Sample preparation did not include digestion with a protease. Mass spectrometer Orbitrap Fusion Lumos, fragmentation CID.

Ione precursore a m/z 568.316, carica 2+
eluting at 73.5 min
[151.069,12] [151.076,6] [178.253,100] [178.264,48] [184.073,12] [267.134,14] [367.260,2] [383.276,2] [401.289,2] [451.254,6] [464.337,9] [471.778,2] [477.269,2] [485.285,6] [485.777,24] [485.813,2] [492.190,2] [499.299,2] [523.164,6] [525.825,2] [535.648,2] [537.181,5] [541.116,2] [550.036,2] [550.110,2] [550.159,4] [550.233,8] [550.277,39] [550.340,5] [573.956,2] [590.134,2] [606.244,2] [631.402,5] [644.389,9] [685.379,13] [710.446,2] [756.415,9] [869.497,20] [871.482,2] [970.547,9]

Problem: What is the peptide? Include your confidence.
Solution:
- RTQLWALTF (prob. 98%)

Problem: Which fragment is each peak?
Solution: b8^2+ (485.777) | b7 (869.497) | y2 (267.134) | b5 (685.379) | b8 (970.547) | b6 (756.415) | y4 (451.254) | b8-NH3^2+ (477.269) | b4 (499.299)

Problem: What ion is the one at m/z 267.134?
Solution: The identity of the m/z 267.134 peak is y2: the last 2 residues (TF), charge 1+.